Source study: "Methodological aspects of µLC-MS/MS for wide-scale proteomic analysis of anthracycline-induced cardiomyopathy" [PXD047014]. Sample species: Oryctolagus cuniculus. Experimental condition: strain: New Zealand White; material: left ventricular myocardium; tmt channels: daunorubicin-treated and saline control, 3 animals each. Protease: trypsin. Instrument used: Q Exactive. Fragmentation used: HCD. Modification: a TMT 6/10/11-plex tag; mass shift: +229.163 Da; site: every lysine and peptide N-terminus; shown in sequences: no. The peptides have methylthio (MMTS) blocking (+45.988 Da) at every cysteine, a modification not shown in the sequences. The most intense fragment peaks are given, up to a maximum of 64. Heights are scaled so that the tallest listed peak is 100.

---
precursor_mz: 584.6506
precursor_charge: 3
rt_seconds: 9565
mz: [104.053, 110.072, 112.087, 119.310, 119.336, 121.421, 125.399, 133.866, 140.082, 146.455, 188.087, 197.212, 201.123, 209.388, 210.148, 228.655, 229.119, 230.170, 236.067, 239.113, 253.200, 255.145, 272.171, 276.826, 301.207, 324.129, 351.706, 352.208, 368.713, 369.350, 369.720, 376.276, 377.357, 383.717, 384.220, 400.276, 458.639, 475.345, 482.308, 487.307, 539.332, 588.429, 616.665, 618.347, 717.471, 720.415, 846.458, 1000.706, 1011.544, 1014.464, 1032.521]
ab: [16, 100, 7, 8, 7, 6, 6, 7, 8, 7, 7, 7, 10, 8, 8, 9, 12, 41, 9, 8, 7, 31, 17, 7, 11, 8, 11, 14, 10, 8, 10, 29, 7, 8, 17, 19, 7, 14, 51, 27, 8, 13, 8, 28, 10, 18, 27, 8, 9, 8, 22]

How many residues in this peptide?
Number of residues: 14.

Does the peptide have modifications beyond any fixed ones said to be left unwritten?
The answer is no.

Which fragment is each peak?
y2 +PR at 272.171, y4 +PL at 482.308, y6 +HT at 720.415, b1 +A at 301.207, b2 +V at 400.276, b3 +S at 487.307, b4 +M at 618.347, b6 +LD at 846.458, b8 +AD at 1032.521, y2-NH3 at 255.145, y6-H2O^2 at 351.706, internal LD-CO at 201.123, internal LD at 229.119, internal HT at 239.113, internal ADH at 324.129, M immonium at 104.053, H immonium at 110.072, R-NH3 immonium at 112.087, whole tag at 230.170

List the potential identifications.
AVSMLDADHTPLPR (very high, 99%)

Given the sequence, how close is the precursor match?
The m/z should be 584.6486 in theory, so the error is +3.5 ppm.